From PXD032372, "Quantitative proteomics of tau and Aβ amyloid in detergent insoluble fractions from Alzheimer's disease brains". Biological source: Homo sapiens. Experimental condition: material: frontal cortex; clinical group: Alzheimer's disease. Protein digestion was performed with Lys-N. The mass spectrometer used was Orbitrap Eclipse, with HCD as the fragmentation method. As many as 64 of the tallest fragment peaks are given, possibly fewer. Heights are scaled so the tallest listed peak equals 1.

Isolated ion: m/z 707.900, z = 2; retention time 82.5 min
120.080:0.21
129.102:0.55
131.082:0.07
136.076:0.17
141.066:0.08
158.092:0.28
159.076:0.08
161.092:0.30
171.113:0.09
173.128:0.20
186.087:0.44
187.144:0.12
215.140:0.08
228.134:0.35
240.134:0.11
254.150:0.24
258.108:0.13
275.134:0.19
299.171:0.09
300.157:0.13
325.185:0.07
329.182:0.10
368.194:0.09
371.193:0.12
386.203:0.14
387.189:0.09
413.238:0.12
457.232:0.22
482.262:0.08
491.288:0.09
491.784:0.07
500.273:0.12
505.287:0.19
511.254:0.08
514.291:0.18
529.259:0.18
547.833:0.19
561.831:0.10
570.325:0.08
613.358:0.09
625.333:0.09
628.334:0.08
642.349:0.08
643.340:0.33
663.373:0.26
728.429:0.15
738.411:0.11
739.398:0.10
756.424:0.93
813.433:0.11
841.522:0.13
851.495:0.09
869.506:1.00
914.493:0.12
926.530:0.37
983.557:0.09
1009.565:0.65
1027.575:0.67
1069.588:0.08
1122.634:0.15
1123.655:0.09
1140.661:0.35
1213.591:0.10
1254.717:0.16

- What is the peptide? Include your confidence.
  KQSLGELIGTLNAA - 0.99

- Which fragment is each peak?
  - int GT-28, 131.082
- int GT-18, 141.066
- int NA-28, 158.092
- int GT, 159.076
- y2, 161.092
- int LG, 171.113
- int NA, 186.087
- int TL-28, 187.144
- int TL, 215.140
- int LN, 228.134
- b2-17, 240.134
- y3-17, 258.108
- y3, 275.134
- int LNA, 299.171
- int LGE, 300.157
- int QSL, 329.182
- y4-17, 371.193
- int QSLG, 386.203
- int SLGE, 387.189
- int LGEL, 413.238
- b10-18(2+), 505.287
- y6-17, 529.259
- b11-18(2+), 561.831
- b6-18, 625.333
- y7-17, 642.349
- b6, 643.340
- b13(2+), 663.373
- a7, 728.429
- b7-18, 738.411
- b7-17, 739.398
- b7, 756.424
- b8-18, 851.495
- b8, 869.506
- b9, 926.530
- b10-18, 1009.565
- b10, 1027.575
- b11, 1140.661

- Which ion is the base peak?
  That peak, m/z 869.506, is b8: the first 8 residues (KQSLGELI), charge 1+.